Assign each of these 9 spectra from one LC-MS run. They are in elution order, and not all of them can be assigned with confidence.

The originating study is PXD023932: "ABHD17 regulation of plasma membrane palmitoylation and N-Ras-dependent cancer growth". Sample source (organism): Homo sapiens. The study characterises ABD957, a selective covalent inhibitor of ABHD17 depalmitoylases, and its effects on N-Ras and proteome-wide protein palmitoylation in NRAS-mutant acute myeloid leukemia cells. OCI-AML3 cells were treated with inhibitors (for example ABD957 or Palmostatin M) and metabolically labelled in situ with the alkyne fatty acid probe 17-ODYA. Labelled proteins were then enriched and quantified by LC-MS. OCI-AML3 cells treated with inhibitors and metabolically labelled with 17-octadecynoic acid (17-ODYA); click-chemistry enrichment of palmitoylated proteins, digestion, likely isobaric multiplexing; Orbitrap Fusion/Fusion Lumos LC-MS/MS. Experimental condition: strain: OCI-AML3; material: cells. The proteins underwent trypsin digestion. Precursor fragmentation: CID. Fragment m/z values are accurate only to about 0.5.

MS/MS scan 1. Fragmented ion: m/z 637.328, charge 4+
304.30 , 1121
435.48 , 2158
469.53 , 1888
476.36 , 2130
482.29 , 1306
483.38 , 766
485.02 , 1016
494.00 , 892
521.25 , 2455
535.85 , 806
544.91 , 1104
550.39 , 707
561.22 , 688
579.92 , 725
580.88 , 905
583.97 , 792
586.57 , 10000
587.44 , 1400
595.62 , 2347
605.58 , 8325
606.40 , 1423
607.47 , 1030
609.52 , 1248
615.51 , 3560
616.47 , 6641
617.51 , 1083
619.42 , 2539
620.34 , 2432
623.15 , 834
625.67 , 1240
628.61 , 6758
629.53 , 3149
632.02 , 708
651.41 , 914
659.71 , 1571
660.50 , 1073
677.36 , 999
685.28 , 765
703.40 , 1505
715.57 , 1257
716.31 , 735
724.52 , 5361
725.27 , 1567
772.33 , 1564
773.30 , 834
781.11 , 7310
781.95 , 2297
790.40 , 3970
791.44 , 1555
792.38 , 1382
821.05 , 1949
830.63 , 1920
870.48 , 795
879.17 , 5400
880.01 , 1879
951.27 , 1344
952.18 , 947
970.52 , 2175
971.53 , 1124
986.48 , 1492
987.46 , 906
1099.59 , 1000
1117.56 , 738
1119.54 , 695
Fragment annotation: 476.36 is y9(2+); 544.91 is y10(2+) +H; 595.62 is y11(2+) +T; 659.71 is y12(2+) +E; 724.52 is y13(2+) +E; 781.11 is y14(2+) +L; 521.25 is y14(3+); 830.63 is y15(2+) +V; 879.17 is y16(2+) +P; 586.57 is y16(3+); 615.51 is y17(3+) +S; 616.47 is b4; 703.40 is b5 +S; 790.40 is b6 +S; 986.48 is b8 +PV; 1099.59 is b9 +L; 550.39 is b9(2+); 685.28 is b5-H2O; 951.27 is b16(2+) or y9; 617.51 is b4 M+1; 791.44 is b6 M+1; 987.46 is b8 M+1
Top hit: (tmt)-ELSGSSPVLEETHPAHQQGASR
Confidence: high, 99%
Modifications: a TMT 6/10/11-plex tag on the N-terminus
Calculated mass: 2545.2724 Da
Protein: Lysosomal alpha-glucosidase (GAA, P10253)
Species: Homo sapiens

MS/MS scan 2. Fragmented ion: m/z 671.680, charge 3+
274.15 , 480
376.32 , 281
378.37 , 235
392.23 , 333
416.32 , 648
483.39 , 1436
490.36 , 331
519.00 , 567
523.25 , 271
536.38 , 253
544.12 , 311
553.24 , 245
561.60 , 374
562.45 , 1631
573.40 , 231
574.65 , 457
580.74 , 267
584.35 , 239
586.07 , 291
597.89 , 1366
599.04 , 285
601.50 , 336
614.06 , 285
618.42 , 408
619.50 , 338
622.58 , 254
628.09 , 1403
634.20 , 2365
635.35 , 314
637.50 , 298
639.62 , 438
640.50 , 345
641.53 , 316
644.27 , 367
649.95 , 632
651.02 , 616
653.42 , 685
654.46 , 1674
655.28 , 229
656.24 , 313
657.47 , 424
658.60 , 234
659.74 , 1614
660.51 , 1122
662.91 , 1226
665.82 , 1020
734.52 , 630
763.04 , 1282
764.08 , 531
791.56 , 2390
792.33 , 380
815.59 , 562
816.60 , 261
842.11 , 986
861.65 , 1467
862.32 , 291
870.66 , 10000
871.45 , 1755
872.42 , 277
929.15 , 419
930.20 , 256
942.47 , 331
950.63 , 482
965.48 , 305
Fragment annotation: 376.32 is y1 +K(tmt); 490.36 is y2 +N; 618.42 is y3 +Q; 965.48 is y6 +PLH; 483.39 is y6(2+); 562.45 is y8(2+) +SA; 597.89 is y9(2+) +A; 654.46 is y10(2+) +L; 734.52 is y11(2+) +C(cam); 763.04 is y12(2+) +G; 791.56 is y13(2+) +G; 842.11 is y14(2+) +T; 870.66 is y15(2+) +G; 950.63 is y16(2+) +C(cam); 634.20 is y16(3+); 274.15 is b2 +IC(cam); 861.65 is y15-H2O(2+); 665.82 is precursor-H2O(3+)
Top hit: IC(cam)GTGGC(cam)LASAPLHQNK(tmt)
Confidence: high, 99%
Modifications: carbamidomethylation on C2, carbamidomethylation on C7 and a TMT 6/10/11-plex tag on K17
Calculated mass: 2012.0135 Da
Protein: SPRY domain-containing protein 7 (SPRYD7, Q5W111)
Species: Homo sapiens

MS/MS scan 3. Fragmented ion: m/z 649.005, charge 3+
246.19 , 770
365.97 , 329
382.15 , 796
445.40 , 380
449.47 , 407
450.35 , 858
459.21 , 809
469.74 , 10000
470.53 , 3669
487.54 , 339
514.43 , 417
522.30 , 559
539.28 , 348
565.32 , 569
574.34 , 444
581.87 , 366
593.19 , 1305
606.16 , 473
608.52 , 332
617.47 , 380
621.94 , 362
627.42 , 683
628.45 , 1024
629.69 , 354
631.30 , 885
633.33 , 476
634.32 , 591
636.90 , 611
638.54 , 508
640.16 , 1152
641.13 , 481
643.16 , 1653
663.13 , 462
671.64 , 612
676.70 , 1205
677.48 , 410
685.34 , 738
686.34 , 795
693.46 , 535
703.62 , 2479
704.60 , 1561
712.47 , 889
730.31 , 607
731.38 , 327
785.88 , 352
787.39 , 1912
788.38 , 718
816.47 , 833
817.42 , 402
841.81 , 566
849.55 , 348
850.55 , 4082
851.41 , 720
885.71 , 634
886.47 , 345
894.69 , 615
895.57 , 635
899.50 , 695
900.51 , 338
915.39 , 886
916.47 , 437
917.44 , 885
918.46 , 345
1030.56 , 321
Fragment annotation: 246.19 is y2 +AR; 522.30 is y4 +FE; 593.19 is y5 +A; 730.31 is y6 +H; 787.39 is y7 +G; 915.39 is y8 +Q; 565.32 is y10(2+) +TL; 621.94 is y11(2+) +I; 445.40 is b2 +(tmt)-SQ; 574.34 is b3 +E; 816.47 is b5 +EI; 917.44 is b6 +T; 459.21 is b6(2+); 1030.56 is b7 +L; 676.70 is b10(2+) +QGH; 712.47 is b11(2+) +A; 785.88 is b12(2+) +F; 850.55 is b13(2+) +E; 685.34 is b4-H2O; 899.50 is b6-H2O; 703.62 is b11-H2O(2+); 643.16 is precursor-H2O(3+); 731.38 is y6 M+1; 788.38 is y7 M+1; 817.42 is b5 M+1; 916.47 is y8 M+1; 918.46 is b6 M+1
Top hit: (tmt)-SQEEITLQGHAFEAR
Confidence: high, 99%
Modifications: a TMT 6/10/11-plex tag on the N-terminus
Calculated mass: 1943.9904 Da
Protein: Methylcrotonoyl-CoA carboxylase subunit alpha, mitochondrial (MCCC1, Q96RQ3)
Species: Homo sapiens
Termini: one end was not made by the enzyme

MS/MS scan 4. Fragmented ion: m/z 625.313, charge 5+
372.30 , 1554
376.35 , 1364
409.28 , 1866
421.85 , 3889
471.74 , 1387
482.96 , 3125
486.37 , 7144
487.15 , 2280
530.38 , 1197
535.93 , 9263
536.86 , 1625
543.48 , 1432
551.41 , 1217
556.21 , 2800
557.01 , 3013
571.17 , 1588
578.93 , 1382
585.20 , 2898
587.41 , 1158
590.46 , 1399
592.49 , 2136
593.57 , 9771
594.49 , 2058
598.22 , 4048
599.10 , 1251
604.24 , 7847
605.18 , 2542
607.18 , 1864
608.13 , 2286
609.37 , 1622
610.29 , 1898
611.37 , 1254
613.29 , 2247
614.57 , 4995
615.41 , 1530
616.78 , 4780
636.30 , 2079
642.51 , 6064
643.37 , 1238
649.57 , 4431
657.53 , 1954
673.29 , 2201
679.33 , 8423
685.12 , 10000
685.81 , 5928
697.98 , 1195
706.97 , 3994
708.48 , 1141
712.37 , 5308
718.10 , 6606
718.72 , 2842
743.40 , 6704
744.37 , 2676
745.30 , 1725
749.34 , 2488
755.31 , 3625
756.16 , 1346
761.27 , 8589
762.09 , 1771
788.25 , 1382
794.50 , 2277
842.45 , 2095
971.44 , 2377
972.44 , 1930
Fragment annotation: 376.35 is y1 +K(tmt); 530.38 is y3 +PG; 482.96 is y6(2+) +FMR; 649.57 is y9(2+) +GEM(ox); 706.97 is y10(2+) +D; 604.24 is y14(3+); 642.51 is y15(3+) +D; 685.12 is y16(3+) +Q; 718.10 is y17(3+) +V; 761.27 is y18(3+) +E; 543.48 is b3 +(tmt)-ELA; 614.57 is b4 +A; 743.40 is b5 +E; 842.45 is b6 +V; 971.44 is b7 +E; 615.41 is b4 M+1; 744.37 is b5 M+1
Top hit: (tmt)-ELAAEVEVQDGPNEDGEM(ox)FMRPGK(tmt)
Confidence: medium, 80%
Also possible: (tmt)-ELAAEVEVQDGPNEDGEMFM(ox)RPGK(tmt) (very low, 20%)
The site of the modification is ambiguous.
Protein: Cytochrome c1, heme protein, mitochondrial (CYC1, P08574)
Species: Homo sapiens

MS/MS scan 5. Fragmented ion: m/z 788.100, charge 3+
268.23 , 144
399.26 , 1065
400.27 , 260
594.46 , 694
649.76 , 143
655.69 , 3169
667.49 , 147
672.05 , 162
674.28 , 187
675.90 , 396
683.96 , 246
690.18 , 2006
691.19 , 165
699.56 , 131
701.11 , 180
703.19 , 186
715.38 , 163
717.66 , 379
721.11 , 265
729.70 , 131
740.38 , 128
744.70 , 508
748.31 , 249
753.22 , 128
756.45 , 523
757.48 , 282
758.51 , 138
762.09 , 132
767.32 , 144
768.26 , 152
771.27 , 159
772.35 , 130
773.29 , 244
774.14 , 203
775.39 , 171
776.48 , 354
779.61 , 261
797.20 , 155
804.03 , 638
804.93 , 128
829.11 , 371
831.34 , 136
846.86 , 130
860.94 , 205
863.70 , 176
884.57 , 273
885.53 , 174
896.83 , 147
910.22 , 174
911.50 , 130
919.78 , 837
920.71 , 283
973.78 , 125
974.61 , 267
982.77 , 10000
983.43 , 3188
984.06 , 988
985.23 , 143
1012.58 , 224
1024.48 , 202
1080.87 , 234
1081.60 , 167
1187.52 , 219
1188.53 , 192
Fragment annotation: 399.26 is y4; 756.45 is y5 +K(tmt); 884.57 is y6 +Q; 1012.58 is y7 +Q; 1024.48 is b7; 1187.52 is b8 +Y; 594.46 is b8(2+); 675.90 is b9(2+) +Y; 804.03 is b11(2+) +QQ; 982.77 is b12(2+) +K(tmt); 1080.87 is b14(2+) +PV; 400.27 is y4 M+1; 757.48 is y5 M+1; 885.53 is y6 M+1; 1188.53 is b8 M+1
Top hit: (tmt)-YPSYGLNYYQQK(tmt)PVAL
Confidence: high, 99%
Modifications: a TMT 6/10/11-plex tag on the N-terminus and a TMT 6/10/11-plex tag on K12
Calculated mass: 2361.2775 Da
Protein: Kappa-casein (CSN3, P02668)
Species: Bos taurus
Termini: one end was not made by the enzyme

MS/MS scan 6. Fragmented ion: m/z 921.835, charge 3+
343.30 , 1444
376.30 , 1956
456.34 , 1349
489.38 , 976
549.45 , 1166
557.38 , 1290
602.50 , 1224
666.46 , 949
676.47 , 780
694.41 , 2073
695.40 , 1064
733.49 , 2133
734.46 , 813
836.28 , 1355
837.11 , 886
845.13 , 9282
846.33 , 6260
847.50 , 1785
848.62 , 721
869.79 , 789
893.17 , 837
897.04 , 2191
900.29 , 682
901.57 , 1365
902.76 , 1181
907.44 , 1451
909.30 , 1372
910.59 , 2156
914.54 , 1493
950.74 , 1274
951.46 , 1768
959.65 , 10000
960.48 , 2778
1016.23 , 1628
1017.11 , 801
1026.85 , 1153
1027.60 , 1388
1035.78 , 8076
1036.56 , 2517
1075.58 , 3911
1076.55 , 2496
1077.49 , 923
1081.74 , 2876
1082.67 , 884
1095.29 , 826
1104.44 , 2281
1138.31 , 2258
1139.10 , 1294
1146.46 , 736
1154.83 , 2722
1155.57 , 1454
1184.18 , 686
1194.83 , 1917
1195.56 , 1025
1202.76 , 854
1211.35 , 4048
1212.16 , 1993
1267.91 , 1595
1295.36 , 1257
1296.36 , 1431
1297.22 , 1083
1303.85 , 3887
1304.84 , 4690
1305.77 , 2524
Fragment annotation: 376.30 is y1 +K(tmt); 489.38 is y2 +I; 602.50 is y3 +L; 733.49 is y4 +M; 1075.58 is y7 +NDI; 1035.78 is y16(2+); 1104.44 is y17(2+) +H; 1154.83 is y18(2+) +T; 1211.35 is y19(2+) +I; 343.30 is b1 +(tmt)-I; 456.34 is b2 +I; 557.38 is b3 +T; 694.41 is b4 +H; 845.13 is b13(2+); 959.65 is b15(2+) +ND; 1016.23 is b16(2+) +I; 1081.74 is b17(2+) +M; 1138.31 is b18(2+) +L; 1194.83 is b19(2+) +I; 676.47 is b4-H2O; 666.46 is a4; 1195.56 is y8-NH3 or a9; 695.40 is b4 M+1; 734.46 is y4 M+1; 1076.55 is y7 M+1
Top hit: (tmt)-IITHPNFNGNTLDNDIMLIK(tmt) + a sodium ion in place of a proton (+21.982 Da) (site open)
Confidence: fairly high, 90%
Protein: Trypsin (P00761)
Species: Sus scrofa

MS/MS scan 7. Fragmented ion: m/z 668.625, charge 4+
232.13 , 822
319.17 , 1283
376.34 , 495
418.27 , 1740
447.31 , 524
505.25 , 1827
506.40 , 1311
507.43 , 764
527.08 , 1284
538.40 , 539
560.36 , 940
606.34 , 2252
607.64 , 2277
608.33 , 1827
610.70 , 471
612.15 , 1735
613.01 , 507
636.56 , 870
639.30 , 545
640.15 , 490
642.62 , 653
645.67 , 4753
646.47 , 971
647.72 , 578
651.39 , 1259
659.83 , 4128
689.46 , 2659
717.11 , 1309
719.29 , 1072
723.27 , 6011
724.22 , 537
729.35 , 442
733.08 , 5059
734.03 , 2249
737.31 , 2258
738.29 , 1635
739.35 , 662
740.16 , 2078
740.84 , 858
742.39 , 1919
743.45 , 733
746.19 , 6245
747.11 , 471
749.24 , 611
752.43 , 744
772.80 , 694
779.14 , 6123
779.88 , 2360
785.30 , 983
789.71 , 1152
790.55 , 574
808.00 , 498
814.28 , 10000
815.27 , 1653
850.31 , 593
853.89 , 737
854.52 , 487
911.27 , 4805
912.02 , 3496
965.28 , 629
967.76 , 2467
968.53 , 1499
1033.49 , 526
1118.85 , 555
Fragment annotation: 232.13 is y2 +GR; 319.17 is y3 +S; 418.27 is y4 +V; 505.25 is y5 +S; 606.34 is y6 +T; 737.31 is y7 +M; 850.31 is y8 +I; 965.28 is y9 +D; 612.15 is b9(2+); 733.08 is b11(2+) +LE; 789.71 is b12(2+) +L; 911.27 is b14(2+) +QD; 967.76 is b15(2+) +I; 719.29 is y7-H2O
Top hit: (tmt)-TLRDPSLPLLELQDIMTSVSGR via the M+1 peak
Confidence: high, 99%
Modifications: a TMT 6/10/11-plex tag on the N-terminus
Calculated mass: 2669.4625 Da
Protein: Acetyl-CoA carboxylase 1 (ACACA, Q13085)
Species: Homo sapiens

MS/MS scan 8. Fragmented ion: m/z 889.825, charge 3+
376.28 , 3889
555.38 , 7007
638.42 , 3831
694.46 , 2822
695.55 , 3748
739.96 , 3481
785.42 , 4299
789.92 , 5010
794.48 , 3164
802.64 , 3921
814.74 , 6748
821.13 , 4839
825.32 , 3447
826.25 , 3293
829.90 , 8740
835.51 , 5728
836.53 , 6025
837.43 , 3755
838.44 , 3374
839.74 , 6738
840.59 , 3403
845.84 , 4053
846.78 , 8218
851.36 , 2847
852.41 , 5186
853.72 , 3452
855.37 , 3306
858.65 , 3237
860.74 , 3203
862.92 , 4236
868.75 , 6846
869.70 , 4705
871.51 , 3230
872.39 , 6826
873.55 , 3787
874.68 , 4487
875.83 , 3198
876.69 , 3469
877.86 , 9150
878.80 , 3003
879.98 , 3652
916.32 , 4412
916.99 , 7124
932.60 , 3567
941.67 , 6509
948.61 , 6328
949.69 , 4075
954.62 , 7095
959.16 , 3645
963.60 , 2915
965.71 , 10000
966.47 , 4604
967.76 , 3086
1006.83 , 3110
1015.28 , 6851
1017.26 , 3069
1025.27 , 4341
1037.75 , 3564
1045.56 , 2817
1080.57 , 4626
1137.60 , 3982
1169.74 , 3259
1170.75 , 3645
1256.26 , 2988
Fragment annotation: 376.28 is y1 +K(tmt); 638.42 is y3 +FD; 785.42 is y4 +F; 1045.56 is y6 +M(ox)L; 851.36 is y12(2+); 555.38 is b3 +(tmt)-LLV; 965.71 is b8; 1080.57 is b9 +D; 941.67 is b16(2+); 1015.28 is b17(2+) +F; 963.60 is y15-H2O(2+)
Top hit: (tmt)-LLVPANGADPTETLM(ox)LFFDK(tmt) via the M+1 peak
Confidence: fairly high, 90%
Modifications: a TMT 6/10/11-plex tag on the N-terminus, oxidation on M15 and a TMT 6/10/11-plex tag on K20
Calculated mass: 2665.4443 Da
Protein: Tumor necrosis factor receptor superfamily member 10A (TNFRSF10A, O00220)
Species: Homo sapiens

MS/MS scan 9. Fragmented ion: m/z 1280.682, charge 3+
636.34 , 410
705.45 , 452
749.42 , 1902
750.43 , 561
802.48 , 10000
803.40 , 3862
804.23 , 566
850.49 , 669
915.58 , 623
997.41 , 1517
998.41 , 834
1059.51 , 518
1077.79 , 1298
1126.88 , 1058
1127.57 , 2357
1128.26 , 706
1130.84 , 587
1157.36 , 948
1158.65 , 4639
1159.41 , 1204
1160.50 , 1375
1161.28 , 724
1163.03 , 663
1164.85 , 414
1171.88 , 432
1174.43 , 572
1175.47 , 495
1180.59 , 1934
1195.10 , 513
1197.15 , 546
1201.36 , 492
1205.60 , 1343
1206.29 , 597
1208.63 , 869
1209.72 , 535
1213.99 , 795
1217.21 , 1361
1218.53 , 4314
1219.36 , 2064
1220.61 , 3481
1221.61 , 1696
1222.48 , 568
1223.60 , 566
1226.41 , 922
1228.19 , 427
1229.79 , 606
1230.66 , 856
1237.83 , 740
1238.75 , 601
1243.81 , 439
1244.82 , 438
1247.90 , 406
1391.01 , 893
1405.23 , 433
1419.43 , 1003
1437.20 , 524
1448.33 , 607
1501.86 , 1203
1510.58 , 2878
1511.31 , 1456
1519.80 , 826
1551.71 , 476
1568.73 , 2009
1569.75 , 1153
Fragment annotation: 705.45 is y7; 802.48 is y8 +P; 1059.51 is y11 +GSL; 1243.81 is y13 +AL; 1568.73 is y16 +PVE; 1237.83 is y23(2+); 850.49 is b6; 997.41 is b7 +F; 1551.71 is b12; 1391.01 is b23(2+); 1419.43 is b24(2+) +G; 803.40 is y8 M+1; 998.41 is b7 M+1; 1569.75 is y16 M+1
Top hit: (tmt)-AEVTGYFPLGTWYDLQTVPVEALGSLPPPPAAPR via the M+1 peak
Confidence: fairly high, 85%
Also possible: other (very low, 15%)
Modifications: a TMT 6/10/11-plex tag on the N-terminus
Calculated mass: 3838.0185 Da
Protein: Lysosomal alpha-glucosidase (GAA, P10253)
Species: Homo sapiens